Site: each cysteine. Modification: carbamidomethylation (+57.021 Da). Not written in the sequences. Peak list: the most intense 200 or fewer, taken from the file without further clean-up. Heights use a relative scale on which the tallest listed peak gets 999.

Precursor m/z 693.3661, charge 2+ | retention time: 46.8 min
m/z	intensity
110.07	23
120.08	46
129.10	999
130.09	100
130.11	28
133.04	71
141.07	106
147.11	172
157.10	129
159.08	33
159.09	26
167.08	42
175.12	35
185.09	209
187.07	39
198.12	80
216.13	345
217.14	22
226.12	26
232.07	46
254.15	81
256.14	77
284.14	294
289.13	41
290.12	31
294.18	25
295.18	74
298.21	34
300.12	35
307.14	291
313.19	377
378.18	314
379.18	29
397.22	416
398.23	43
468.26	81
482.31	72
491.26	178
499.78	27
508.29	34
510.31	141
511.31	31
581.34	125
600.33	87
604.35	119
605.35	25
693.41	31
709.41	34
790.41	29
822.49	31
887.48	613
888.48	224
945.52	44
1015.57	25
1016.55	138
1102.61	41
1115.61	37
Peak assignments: 147.11 y1 +K, 307.14 y2 +C, 378.18 y3 +A, 491.26 y4 +I, 604.35 y5 +L, 887.48 y7 +PW, 1015.57 y8 +K, 508.29 y8^2+, 1102.61 y9 +S, 600.33 y10^2+ +P, 187.07 b2 +AD, 129.10 y1-18, 130.09 y1-17, 289.13 y2-18, 290.12 y2-17, 499.78 y8-17^2+, 159.08 a2, 295.18 internal-PSK-18, 298.21 internal-LIA, 300.12 internal-DPS, 313.19 internal-PSK, 397.22 internal-PWL, 510.31 internal-PWLI, 581.34 internal-PWLIA, 709.41 internal-PSKPWL, 133.04 immonium C(cam), 159.09 immonium W, 130.11 y1-18 13C, 379.18 y3 13C, 398.23 internal-PWL 13C, 511.31 internal-PWLI 13C, 605.35 y5 13C, 888.48 y7 13C
Ranked matches:
#1 ADPSKPWLIACK, high, 99%
Molecular formula: C63H100N16O17S | Matched intensity: 70% | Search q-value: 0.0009 | Precursor neutral mass: 1384.718 Da

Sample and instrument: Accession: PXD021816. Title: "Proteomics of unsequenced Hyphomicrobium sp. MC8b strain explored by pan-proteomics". This sample is of Hyphomicrobium sp. MC8b origin. Sample details: strain: MC8b; material: cells; medium: mineral minimal medium; time: exponential phase; genome: PRJEB40967. Protease for the digest: trypsin. The mass spectrometer was Q Exactive HF.